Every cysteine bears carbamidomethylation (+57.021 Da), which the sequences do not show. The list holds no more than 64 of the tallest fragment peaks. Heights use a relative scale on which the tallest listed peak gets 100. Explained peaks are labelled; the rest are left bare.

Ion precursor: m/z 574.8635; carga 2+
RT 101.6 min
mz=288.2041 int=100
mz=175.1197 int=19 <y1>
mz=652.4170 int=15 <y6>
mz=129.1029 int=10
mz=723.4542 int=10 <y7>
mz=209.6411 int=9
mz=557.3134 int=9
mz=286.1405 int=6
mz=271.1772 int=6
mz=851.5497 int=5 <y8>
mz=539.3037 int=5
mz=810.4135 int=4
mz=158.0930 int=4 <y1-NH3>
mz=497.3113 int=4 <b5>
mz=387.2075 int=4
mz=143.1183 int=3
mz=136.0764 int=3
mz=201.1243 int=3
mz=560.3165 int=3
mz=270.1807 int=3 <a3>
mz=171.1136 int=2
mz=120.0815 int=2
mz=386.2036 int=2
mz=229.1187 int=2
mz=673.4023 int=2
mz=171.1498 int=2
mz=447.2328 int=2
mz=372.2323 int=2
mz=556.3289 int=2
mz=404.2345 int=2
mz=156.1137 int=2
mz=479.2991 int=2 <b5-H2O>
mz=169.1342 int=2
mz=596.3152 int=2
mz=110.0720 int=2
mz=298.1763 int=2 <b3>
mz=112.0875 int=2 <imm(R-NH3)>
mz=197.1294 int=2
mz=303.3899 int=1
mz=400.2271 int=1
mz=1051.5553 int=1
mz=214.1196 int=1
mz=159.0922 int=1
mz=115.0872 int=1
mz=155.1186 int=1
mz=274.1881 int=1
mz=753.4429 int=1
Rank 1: [Formyl]-VGIKAPGIIPR
P(correct): 40%
Lower-ranked matches: something unlisted (60%)
Neutral mass: 1147.712 Da

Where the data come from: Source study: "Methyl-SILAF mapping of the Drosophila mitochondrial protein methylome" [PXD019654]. Sample source (organism): Drosophila melanogaster. Digestion enzyme: trypsin. Fragmentation used: HCD.